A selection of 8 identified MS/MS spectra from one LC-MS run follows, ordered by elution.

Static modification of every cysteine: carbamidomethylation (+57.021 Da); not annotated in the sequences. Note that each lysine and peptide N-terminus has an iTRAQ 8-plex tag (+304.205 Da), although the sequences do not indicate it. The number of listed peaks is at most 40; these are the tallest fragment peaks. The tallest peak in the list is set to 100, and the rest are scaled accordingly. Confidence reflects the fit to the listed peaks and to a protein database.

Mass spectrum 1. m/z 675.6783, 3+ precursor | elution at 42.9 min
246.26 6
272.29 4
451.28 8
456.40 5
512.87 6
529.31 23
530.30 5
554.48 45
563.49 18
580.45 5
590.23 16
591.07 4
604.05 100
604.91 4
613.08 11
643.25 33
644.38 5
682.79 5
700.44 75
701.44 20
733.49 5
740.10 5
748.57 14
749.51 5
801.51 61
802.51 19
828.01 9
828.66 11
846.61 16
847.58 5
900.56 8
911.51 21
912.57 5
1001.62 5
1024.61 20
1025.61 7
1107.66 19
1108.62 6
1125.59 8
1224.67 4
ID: AQDEYLTVTGNPADAR (very strong)
Peak identities:
  246.26 y2
  529.31 y5
  643.25 y6
  700.44 y7
  801.51 y8
  900.56 y9
  1001.62 y10
  748.57 b4
  911.51 b5
  1024.61 b6
  512.87 b6 2+
  1125.59 b7
  563.49 b7 2+
  1224.67 b8
  613.08 b8 2+
  1107.66 b7-H2O
  604.05 b8-H2O 2+
  740.10 b11-H2O 2+
  530.30 y5 13C
  644.38 y6 13C
  701.44 y7 13C
  749.51 b4 13C
  802.51 y8 13C
  912.57 b5 13C
  1025.61 b6 13C

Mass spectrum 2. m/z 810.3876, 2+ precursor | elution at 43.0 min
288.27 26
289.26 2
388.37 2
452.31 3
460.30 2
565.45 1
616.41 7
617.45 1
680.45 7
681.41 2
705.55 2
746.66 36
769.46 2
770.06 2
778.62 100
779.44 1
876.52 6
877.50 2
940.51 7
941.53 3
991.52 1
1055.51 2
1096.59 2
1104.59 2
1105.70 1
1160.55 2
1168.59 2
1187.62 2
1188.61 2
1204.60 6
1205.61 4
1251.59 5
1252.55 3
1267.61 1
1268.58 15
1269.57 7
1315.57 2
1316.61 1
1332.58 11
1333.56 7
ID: M[Oxidation]IDM[Oxidation]GFEGDIR (very strong)
Peak identities:
  288.27 y2
  460.30 y4
  940.51 y8
  1055.51 y9
  1168.59 y10
  452.31 b1
  680.45 b3
  1160.55 b7
  1332.58 b9
  1315.57 b9-NH3
  681.41 b3 13C
  941.53 y8 13C
  1316.61 b9-NH3 13C
  1333.56 b9 13C

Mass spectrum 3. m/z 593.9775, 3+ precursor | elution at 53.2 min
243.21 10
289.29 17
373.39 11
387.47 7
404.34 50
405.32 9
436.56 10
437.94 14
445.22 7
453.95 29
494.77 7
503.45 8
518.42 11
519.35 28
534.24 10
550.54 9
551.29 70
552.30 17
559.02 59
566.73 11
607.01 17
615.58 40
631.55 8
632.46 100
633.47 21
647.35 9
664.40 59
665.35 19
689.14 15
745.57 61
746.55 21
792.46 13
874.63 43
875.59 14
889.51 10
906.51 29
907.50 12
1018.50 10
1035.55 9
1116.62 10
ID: VDILENQLM[Oxidation]DNR (very strong)
Peak identities:
  289.29 y2
  551.29 y4
  664.40 y5
  792.46 y6
  906.51 y7
  453.95 y7 2+
  1035.55 y8
  518.42 y8 2+
  631.55 y10 2+
  519.35 b2
  632.46 b3
  745.57 b4
  874.63 b5
  437.94 b5 2+
  494.77 b6 2+
  1116.62 b7
  559.02 b7 2+
  615.58 b8 2+
  534.24 y4-NH3
  647.35 y5-NH3
  889.51 y7-NH3
  1018.50 y8-NH3
  404.34 b1 or y3
  689.14 b9 2+ or y11 2+
  552.30 y4 13C
  633.47 b3 13C
  665.35 y5 13C
  875.59 b5 13C
  907.50 y7 13C

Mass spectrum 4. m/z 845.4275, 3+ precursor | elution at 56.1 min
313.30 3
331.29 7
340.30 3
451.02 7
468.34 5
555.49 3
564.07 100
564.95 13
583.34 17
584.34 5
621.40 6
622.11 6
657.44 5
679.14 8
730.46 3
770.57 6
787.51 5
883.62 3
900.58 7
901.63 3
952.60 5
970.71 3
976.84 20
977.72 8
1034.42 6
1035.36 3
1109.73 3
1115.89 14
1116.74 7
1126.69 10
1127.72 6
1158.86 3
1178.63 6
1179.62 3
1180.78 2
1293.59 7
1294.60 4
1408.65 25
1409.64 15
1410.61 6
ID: YDFGIYDDDPEIITLERR (very strong)
Peak identities:
  331.29 y2
  1126.69 y9
  564.07 y9 2+
  621.40 y10 2+
  679.14 y11 2+
  976.84 y16 2+
  468.34 b1
  583.34 b2
  730.46 b3
  1178.63 b7
  1293.59 b8
  1408.65 b9
  313.30 y2-H2O
  657.44 y5-NH3
  770.57 y6-NH3
  1109.73 y9-NH3
  584.34 b2 13C
  1127.72 y9 13C
  1179.62 b7 13C
  1294.60 b8 13C
  1409.64 b9 13C

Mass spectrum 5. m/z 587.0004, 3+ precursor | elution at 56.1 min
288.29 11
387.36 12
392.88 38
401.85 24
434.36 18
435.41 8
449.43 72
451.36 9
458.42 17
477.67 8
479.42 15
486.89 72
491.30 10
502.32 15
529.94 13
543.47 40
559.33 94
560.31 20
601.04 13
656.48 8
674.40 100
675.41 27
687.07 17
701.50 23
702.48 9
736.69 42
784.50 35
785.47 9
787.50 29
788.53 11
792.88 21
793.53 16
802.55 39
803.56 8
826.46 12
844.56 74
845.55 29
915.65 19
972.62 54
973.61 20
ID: EGPLTLGLDGDVLR (very strong)
Peak identities:
  288.29 y2
  387.36 y3
  502.32 y4
  559.33 y5
  674.40 y6
  787.50 y7
  844.56 y8
  479.42 y9 2+
  529.94 y10 2+
  434.36 b1
  491.30 b2
  701.50 b4
  802.55 b5
  915.65 b6
  972.62 b7
  486.89 b7 2+
  543.47 b8 2+
  601.04 b9 2+
  687.07 b11 2+
  736.69 b12 2+
  792.88 b13 2+
  656.48 y6-H2O
  560.31 y5 13C
  675.41 y6 13C
  702.48 b4 13C
  788.53 y7 13C
  803.56 b5 13C
  845.55 y8 13C
  973.61 b7 13C

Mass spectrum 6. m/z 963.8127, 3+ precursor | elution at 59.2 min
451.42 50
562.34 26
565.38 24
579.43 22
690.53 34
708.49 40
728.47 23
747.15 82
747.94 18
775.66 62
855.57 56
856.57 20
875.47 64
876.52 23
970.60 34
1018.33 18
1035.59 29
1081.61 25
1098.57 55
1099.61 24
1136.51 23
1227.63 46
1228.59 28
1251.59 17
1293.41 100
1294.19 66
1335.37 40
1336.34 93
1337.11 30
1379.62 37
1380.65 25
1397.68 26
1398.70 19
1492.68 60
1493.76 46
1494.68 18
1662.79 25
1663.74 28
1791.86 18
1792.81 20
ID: LM[Oxidation]YFCTDQLGLEQDFEQK (very strong)
Peak identities:
  451.42 y1
  579.43 y2
  708.49 y3
  855.57 y4
  970.60 y5
  1098.57 y6
  1227.63 y7
  1397.68 y9
  565.38 b2
  728.47 b3
  875.47 b4
  1035.59 b5
  1136.51 b6
  1251.59 b7
  1379.62 b8
  1492.68 b9
  747.15 b9 2+
  775.66 b10 2+
  1662.79 b11
  1791.86 b12
  1018.33 b14 2+
  562.34 y2-NH3
  690.53 b8 2+ or y9-H2O 2+
  1081.61 y15 2+ or y6-NH3
  856.57 y4 13C
  876.52 b4 13C
  1099.61 y6 13C
  1228.59 y7 13C
  1380.65 b8 13C
  1398.70 y9 13C
  1493.76 b9 13C
  1663.74 b11 13C
  1792.81 b12 13C

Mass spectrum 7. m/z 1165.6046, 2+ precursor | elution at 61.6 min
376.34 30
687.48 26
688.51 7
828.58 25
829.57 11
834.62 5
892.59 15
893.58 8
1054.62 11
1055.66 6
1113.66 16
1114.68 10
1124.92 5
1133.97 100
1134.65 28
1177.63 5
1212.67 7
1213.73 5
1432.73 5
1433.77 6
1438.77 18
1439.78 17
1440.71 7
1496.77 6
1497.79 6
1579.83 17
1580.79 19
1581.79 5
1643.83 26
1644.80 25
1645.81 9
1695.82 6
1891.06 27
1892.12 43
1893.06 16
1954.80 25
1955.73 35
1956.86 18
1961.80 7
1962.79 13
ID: APVDFGYVGIDSILEQM[Oxidation]R (strong)
Peak identities:
  892.59 y7
  1177.63 y10
  1439.78 y12
  1496.77 y13
  1643.83 y14
  376.34 b1
  687.48 b4
  834.62 b5
  1054.62 b7
  1438.77 b11
  1497.79 a12
  688.51 b4 13C
  893.58 y7 13C
  1055.66 b7 13C
  1440.71 y12 13C
  1644.80 y14 13C

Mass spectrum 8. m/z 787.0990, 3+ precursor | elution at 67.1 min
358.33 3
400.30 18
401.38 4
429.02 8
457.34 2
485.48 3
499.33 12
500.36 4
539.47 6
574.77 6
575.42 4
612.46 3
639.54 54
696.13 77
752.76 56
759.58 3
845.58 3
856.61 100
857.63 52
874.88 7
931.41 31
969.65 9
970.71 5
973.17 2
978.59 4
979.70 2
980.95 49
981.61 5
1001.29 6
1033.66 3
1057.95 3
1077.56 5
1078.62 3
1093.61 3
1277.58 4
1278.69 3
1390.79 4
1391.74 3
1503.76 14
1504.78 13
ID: EAGADTEVAELLPFLVPGAR (strong)
Peak identities:
  400.30 y4
  499.33 y5
  612.46 y6
  759.58 y7
  856.61 y8
  429.02 y8 2+
  969.65 y9
  485.48 y9 2+
  978.59 b7
  1077.56 b8
  1277.58 b10
  639.54 b10 2+
  1390.79 b11
  696.13 b11 2+
  1503.76 b12
  752.76 b12 2+
  931.41 b15 2+
  980.95 b16 2+
  401.38 y4 13C
  500.36 y5 13C
  857.63 y8 13C
  970.71 y9 13C
  979.70 b7 13C
  1078.62 b8 13C
  1278.69 b10 13C
  1391.74 b11 13C
  1504.78 b12 13C

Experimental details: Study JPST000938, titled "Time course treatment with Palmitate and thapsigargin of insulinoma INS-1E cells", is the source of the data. Biological source: Rattus rattus. Experimental condition: material: INS-1E insulinoma cells; strain: INS-1E. Proteins were subjected to digestion with trypsin. Setup: LTQ Orbitrap Velos, CID. Fragment tolerance: 0.5 m/z.